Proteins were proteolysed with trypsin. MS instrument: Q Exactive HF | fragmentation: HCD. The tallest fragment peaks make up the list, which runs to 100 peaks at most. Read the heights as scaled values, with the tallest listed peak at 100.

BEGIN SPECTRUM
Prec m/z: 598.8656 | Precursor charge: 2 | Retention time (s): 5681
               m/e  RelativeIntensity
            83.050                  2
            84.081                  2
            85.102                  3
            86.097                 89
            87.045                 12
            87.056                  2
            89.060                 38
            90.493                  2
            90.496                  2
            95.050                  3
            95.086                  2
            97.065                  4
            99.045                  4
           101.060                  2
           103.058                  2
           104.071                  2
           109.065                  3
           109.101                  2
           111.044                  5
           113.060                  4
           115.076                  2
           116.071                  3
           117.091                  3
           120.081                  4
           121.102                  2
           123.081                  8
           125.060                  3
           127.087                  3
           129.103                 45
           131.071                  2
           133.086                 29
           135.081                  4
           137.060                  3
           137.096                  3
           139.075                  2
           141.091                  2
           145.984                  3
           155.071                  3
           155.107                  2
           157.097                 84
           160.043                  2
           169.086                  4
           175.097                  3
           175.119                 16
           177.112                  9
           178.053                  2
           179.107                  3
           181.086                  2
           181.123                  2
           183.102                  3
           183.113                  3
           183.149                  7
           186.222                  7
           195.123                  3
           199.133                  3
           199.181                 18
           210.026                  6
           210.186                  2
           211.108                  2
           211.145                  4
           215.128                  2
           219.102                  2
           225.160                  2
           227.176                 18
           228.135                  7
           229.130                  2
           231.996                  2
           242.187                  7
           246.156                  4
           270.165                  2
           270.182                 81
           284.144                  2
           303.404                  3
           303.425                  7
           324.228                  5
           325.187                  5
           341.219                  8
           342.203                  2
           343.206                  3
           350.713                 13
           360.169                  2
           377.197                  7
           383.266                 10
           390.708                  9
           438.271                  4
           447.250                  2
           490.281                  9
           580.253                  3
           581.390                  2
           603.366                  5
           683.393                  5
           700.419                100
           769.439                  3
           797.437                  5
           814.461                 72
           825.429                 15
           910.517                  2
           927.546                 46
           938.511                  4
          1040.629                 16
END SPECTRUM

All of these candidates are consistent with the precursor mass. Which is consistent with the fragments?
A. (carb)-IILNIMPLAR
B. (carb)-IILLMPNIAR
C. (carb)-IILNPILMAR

C ((carb)-IILNPILMAR). For the b and y ions, the match counts are 10 for A, 8 for B and 13 for C.

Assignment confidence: 0.90
Annotation: {"700.42": "y6+", "86.10": "imm L/I", "157.10": "b1+", "270.18": "b2+", "814.46": "y7+", "927.55": "y8+", "129.10": "a1+", "199.18": "internal IL-CO", "227.18": "internal IL", "1040.63": "y9+", "175.12": "y1+", "350.71": "y6++", "383.27": "b3+", "490.28": "y4+", "341.22": "internal ILN", "242.19": "a2+", "228.14": "internal LN", "183.15": "internal PI-CO", "377.20": "y3+", "683.39": "y6-NH3+", "325.19": "internal LNP", "324.23": "internal PIL", "603.37": "y5+", "797.44": "y7-NH3+", "438.27": "internal ILNP", "211.15": "internal PI", "246.16": "y2+", "342.20": "y6-NH3++", "229.13": "y2-NH3+", "910.52": "y8-NH3+", "360.17": "y3-NH3+", "87.06": "imm N"}